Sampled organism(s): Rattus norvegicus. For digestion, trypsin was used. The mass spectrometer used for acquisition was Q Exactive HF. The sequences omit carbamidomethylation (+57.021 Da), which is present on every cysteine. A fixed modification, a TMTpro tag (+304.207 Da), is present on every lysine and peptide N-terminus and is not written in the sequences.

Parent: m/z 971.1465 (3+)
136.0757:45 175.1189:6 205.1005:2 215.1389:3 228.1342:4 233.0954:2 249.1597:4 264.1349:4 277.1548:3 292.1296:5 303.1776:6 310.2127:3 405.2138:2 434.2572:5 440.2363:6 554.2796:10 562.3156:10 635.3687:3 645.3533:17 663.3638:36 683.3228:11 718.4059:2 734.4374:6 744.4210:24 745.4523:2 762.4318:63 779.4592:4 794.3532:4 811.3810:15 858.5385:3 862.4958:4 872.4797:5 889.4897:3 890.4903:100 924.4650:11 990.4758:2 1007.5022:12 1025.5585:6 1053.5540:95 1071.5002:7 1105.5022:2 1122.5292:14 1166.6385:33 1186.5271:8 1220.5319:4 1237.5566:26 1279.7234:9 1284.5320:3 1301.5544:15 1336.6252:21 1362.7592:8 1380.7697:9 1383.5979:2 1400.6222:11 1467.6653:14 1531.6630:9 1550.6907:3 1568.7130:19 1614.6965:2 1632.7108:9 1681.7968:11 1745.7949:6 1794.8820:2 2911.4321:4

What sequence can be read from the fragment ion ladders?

The precursor has m/z 971.1465 and charge 3+, which gives a neutral mass of 2910.418 Da.

We read the y series from the C-terminus, starting from water plus a proton (19.018):
y1 175.1189: +156.1011 = R
y2 303.1776: +128.0587 = Q
y3 440.2363: +137.0587 = H
y4 554.2796: +114.0433 = N
y5 683.3228: +129.0432 = E
y6 811.3810: +128.0582 = Q
y7 924.4650: +113.0840 = L/I
y8 1071.5002: +147.0352 = M(+15.99)
y9 1186.5271: +115.0269 = D
y10 1301.5544: +115.0273 = D
y11 1400.6222: +99.0678 = V
y12 1531.6630: +131.0408 = M
y13 1632.7108: +101.0478 = T
y14 1745.7949: +113.0841 = L/I
The gap from the last y ion to the whole peptide (MH+) is 1165.63, which corresponds to an unread stretch

b ladder, read from the N-terminal end, beginning with a proton (1.007):
b1 434.2572: +433.2499 = E with the terminal +304.21
b2 562.3156: +128.0584 = Q
b3 663.3638: +101.0482 = T
b4 762.4318: +99.0680 = V
b5 890.4903: +128.0585 = Q
b6 1053.5540: +163.0637 = Y
b7 1166.6385: +113.0845 = L/I
b8 1279.7234: +113.0849 = L/I
b9 1380.7697: +101.0463 = T

It matches EQTVQYILTMVDDM(+15.99)LQENHQR, which is 2910.418 Da by calculation. The steps do not tell L from I, so the letters chosen there are not shown by the ladders.

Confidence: confident
Labelled peaks: {"immonium Y": 136.0757, "y1": 175.1189, "TM-CO internal": 205.1005, "LT internal": 215.1389, "VQ internal": 228.1342, "TM internal": 233.0954, "YI-CO internal": 249.1597, "QY-CO internal": 264.1349, "YI internal": 277.1548, "QY internal": 292.1296, "y2": 303.1776, "QYI internal": 405.2138, "b1": 434.2572, "y3": 440.2363, "y4": 554.2796, "b2": 562.3156, "a3": 635.3687, "b3-H2O": 645.3533, "b3": 663.3638, "y5": 683.3228, "a4": 734.4374, "b4-H2O": 744.4210, "b4": 762.4318, "y6-NH3": 794.3532, "y6": 811.3810, "a5": 862.4958, "b5-H2O": 872.4797, "b5": 890.4903, "y7": 924.4650, "y8-CH4SO": 1007.5022, "a6": 1025.5585, "b6": 1053.5540, "y8": 1071.5002, "y9-CH4SO": 1122.5292, "b7": 1166.6385, "y9": 1186.5271, "y10-CH4SO": 1237.5566, "b8": 1279.7234, "y10-NH3": 1284.5320, "y10": 1301.5544, "y11-CH4SO": 1336.6252, "b9-H2O": 1362.7592, "b9": 1380.7697, "y11-NH3": 1383.5979, "y11": 1400.6222, "y12-CH4SO": 1467.6653, "y12": 1531.6630, "y13-CH4SO": 1568.7130, "y13-H2O": 1614.6965, "y13": 1632.7108, "y14-CH4SO": 1681.7968, "y14": 1745.7949, "y15-CH4SO": 1794.8820, "precursor": 2911.4321}